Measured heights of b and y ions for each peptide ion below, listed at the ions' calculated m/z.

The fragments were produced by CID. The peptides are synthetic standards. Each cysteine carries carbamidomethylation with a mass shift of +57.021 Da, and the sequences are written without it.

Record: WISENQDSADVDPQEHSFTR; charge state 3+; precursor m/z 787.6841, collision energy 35
[300.17, 3] b2
[501.24, 10] y8++
[510.27, 1] y4
[558.76, 2] y9++
[608.29, 2] y10++
[665.80, 2] y11++
[701.32, 2] y12++
[744.84, 4] y13++
[776.37, 9] y6
[802.35, 5] y14++
[866.38, 3] y15++
[923.40, 10] y16++
[987.92, 6] y17++
[1001.48, 4] y8
[1031.44, 100] b9
[1087.98, 4] y19++
[1116.51, 2] y9
[1360.57, 2] b12

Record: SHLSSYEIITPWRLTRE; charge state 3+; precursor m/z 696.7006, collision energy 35
[225.10, 15] b2
[338.18, 14] b3
[425.21, 2] b4
[479.27, 3] y7++
[529.79, 6] y8++
[586.33, 2] y9++
[642.87, 9] y10++
[707.85, 8] b12++
[788.93, 9] y12++
[804.35, 3] b7
[832.44, 26] y13++
[875.96, 83] y14++
[917.44, 2] b8
[932.50, 100] y15++
[971.02, 3] b16++

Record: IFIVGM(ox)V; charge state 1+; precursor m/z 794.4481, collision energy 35
[261.16, 16] b2
[265.12, 7] y2
[322.14, 16] y3
[374.24, 32] b3
[421.21, 56] y4
[473.31, 32] b4
[530.33, 19] b5
[534.30, 50] y5
[677.37, 100] b6
[681.36, 4] y6

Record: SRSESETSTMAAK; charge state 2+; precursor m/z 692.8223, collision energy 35
[218.15, 15] y2
[244.14, 4] b2
[289.19, 23] y3
[304.66, 3] y6++
[331.17, 3] b3
[389.17, 4] b7++
[420.23, 9] y4
[432.69, 6] b8++
[460.22, 23] b4
[483.21, 7] b9++
[521.28, 13] y5
[547.25, 6] b5
[548.73, 8] b10++
[571.26, 2] y11++
[584.25, 25] b11++
[608.31, 15] y6
[619.77, 6] b12++
[649.31, 2] y12++
[676.29, 45] b6
[709.35, 21] y7
[777.34, 18] b7
[838.40, 7] y8
[864.37, 16] b8
[925.43, 30] y9
[965.42, 29] b9
[1054.47, 6] y10
[1096.46, 45] b10
[1141.50, 19] y11
[1167.49, 76] b11
[1238.53, 100] b12

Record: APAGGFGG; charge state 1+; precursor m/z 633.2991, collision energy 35
[240.13, 5] b3
[280.13, 3] y3
[297.16, 7] b4
[354.18, 19] b5
[394.17, 11] y5
[465.21, 8] y6
[501.25, 100] b6
[558.27, 29] b7
[562.26, 23] y7

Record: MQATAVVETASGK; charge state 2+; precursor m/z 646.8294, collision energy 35
[204.13, 1] y2
[260.11, 27] b2
[291.17, 6] y3
[331.14, 17] b3
[362.20, 5] y4
[432.19, 7] b4
[463.25, 10] y5
[481.76, 1] y10++
[503.23, 11] b5
[517.28, 2] y11++
[581.31, 9] y12++
[592.29, 22] y6
[602.30, 17] b6
[691.36, 48] y7
[701.37, 7] b7
[790.43, 53] y8
[830.41, 5] b8
[861.47, 35] y9
[931.46, 3] b9
[962.52, 42] y10
[1002.49, 4] b10
[1033.55, 100] y11
[1089.52, 3] b11
[1161.61, 3] y12

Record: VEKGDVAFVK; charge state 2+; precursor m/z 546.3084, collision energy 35
[229.12, 7] b2
[246.18, 4] y2
[357.21, 2] b3
[393.25, 4] y3
[414.23, 2] b4
[423.72, 17] b8++
[432.25, 100] y8++
[464.29, 7] y4
[473.26, 2] b9++
[496.77, 17] y9++
[529.26, 24] b5
[563.36, 15] y5
[628.33, 3] b6
[678.38, 7] y6
[699.37, 3] b7
[735.40, 62] y7
[846.44, 8] b8
[863.50, 37] y8
[945.50, 11] b9
[992.54, 2] y9

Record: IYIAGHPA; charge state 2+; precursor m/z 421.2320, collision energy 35
[187.11, 1] y2
[277.15, 62] b2
[283.16, 4] y6++
[364.69, 3] y7++
[376.71, 1] b7++
[381.19, 16] y4
[390.24, 18] b3
[452.23, 29] y5
[461.28, 12] b4
[565.31, 100] y6
[655.36, 2] b6
[728.37, 4] y7

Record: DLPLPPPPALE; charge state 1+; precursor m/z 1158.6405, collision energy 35
[429.23, 2] y4
[526.29, 24] y5
[623.34, 17] y6
[720.39, 100] y7
[898.50, 5] b9
[930.53, 14] y9
[1011.59, 19] b10
[1043.61, 1] y10